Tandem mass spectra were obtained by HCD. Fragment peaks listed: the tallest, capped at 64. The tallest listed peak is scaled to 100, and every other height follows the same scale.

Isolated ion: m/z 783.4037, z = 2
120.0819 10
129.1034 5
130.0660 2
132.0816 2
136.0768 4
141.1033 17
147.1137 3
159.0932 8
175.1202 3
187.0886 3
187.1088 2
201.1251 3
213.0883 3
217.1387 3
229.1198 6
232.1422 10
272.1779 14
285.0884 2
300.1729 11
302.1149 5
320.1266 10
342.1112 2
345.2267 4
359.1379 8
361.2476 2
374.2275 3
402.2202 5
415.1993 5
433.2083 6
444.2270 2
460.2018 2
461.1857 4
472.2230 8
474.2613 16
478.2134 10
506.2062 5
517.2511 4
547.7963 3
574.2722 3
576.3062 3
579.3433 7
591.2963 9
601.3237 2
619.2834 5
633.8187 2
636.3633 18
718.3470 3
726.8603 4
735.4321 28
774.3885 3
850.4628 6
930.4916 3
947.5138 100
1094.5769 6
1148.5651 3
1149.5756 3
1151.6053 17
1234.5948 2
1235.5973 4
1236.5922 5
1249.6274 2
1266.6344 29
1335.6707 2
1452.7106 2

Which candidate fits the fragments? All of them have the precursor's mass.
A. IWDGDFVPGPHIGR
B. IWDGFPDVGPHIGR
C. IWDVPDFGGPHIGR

B, IWDGFPDVGPHIGR. Tally of matched b and y ions: 16 for A, 20 for B and 13 for C.

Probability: 0.99
Peak identities: imm F (120.0819); imm W (159.0932); y1 (175.1202); int. PD (213.0883); y2 (232.1422); a2 (272.1779); b2 (300.1729); int. WD (302.1149); int. DGF (320.1266); y3 (345.2267); int. WDG (359.1379); b3 (415.1993); a4 (444.2270); b4 (472.2230); y9++ (474.2613); int. WDGF (506.2062); y10++ (547.7963); y11++ (576.3062); y5 (579.3433); y12++ (633.8187); y6 (636.3633); y13-NH3++ (718.3470); y13++ (726.8603); y7 (735.4321); y8 (850.4628); y9-NH3 (930.4916); y9 (947.5138); y10 (1094.5769); y11 (1151.6053); y12 (1266.6344); y13 (1452.7106)